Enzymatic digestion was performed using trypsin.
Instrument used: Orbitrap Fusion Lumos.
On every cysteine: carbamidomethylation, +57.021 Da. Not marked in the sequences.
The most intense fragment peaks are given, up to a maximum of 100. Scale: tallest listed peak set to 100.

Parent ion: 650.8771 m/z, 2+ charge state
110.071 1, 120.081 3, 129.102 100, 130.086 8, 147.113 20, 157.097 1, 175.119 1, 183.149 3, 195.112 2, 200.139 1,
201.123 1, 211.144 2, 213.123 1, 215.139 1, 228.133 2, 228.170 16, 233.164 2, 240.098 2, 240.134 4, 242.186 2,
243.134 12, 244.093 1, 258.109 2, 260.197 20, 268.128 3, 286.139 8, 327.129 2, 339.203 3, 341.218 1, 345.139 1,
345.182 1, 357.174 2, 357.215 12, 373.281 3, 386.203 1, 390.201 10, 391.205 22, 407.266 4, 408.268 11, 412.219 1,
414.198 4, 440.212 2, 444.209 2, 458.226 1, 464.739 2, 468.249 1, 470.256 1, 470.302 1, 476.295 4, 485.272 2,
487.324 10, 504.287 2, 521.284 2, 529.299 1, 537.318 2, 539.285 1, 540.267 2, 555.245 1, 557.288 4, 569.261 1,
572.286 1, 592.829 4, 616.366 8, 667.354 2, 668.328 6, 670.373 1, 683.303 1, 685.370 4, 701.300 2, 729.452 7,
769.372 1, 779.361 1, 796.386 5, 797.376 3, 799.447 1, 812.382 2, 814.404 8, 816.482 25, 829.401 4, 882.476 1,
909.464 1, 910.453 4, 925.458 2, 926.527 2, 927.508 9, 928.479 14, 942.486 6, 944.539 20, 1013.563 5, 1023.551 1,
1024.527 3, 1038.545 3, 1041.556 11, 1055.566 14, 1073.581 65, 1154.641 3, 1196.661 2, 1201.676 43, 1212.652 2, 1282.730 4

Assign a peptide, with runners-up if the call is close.
VKEQSLENLIK
Probability: 99%

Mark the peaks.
[(147.113, "y1"), (260.197, "y2"), (373.281, "y3"), (487.324, "y4"), (616.366, "y5"), (729.452, "y6"), (816.482, "y7"), (944.539, "y8"), (1073.581, "y9"), (1201.676, "y10"), (228.170, "b2"), (357.215, "b3"), (485.272, "b4"), (928.479, "b8"), (464.739, "b8^2"), (1041.556, "b9"), (521.284, "b9^2"), (1154.641, "b10"), (129.102, "y1-H2O"), (130.086, "y1-NH3"), (242.186, "y2-H2O"), (926.527, "y8-H2O"), (927.508, "y8-NH3"), (1055.566, "y9-H2O"), (592.829, "y10-NH3^2"), (211.144, "b2-NH3"), (339.203, "b3-H2O"), (468.249, "b4-NH3"), (910.453, "b8-H2O"), (1023.551, "b9-H2O"), (1024.527, "b9-NH3"), (1013.563, "a9"), (200.139, "internal NL-CO"), (201.123, "internal SL"), (215.139, "internal LE-CO"), (228.133, "internal NL"), (240.098, "internal EQ-H2O"), (243.134, "internal LE"), (244.093, "internal EN"), (258.109, "internal EQ"), (327.129, "internal EQS-H2O"), (341.218, "internal NLI"), (345.139, "internal EQS"), (357.174, "internal LEN"), (386.203, "internal KEQ"), (444.209, "internal SLEN"), (458.226, "internal EQSL")]